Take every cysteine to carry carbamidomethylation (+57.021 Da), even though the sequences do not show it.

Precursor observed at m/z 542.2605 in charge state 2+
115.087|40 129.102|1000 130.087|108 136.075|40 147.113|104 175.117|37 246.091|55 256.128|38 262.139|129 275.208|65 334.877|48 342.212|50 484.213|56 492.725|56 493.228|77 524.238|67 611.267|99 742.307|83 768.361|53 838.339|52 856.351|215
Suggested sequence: VKNMSFDDK
ID confidence: secure, 99%
Modified residues: none; Mass error: -0.2 ppm; Cleavages seen: 7 of 8; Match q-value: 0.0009
Peak assignments: [(129.102, "y1-H2O"), (856.351, "y7"), (262.139, "y2"), (130.087, "y1-NH3"), (147.113, "y1"), (611.267, "y5"), (742.307, "y6"), (524.238, "y4"), (492.725, "y8++"), (484.213, "y8-NH3++"), (246.091, "internal-NM"), (838.339, "y7-H2O"), (342.212, "b3")]

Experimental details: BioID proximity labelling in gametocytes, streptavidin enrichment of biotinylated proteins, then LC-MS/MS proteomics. Conditions of this sample: organism: Plasmodium falciparum. Enzyme: trypsin. Method used for fragmentation: HCD.